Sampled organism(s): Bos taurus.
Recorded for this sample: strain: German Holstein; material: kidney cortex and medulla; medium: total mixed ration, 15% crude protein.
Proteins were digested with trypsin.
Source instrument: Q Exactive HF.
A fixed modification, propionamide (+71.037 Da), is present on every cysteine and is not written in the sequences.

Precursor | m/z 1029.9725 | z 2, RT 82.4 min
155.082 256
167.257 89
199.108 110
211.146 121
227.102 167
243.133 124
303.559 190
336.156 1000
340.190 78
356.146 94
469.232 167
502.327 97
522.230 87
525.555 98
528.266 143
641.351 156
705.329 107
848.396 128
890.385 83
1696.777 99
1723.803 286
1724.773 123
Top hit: LPEEWSQWLSHSGWPGY
Confidence: good
PTMs: none; Formula: C98H127N23O27; Monoisotopic mass: 2057.9272 Da; Matched intensity: 64%; Bond coverage: 6 of 16; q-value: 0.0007; Source protein: Heat shock protein beta-1 (HSPB1, Q3T149); Species: Bos taurus; Specificity: one end was not made by the enzyme; Order not shown by the fragments: L1-P2, W5-L9, S10-G13, P15-Y17
Peak assignments: 336.16 [y3]; 1723.80 [b14]; 155.08 [internal-PG]; 469.23 [b4]; 227.10 [internal-PE]; 211.15 [b2]; 199.11 [internal-PE-CO]; 356.15 [internal-PEE]; 522.23 [y4]; 890.39 [y8]; 340.19 [b3]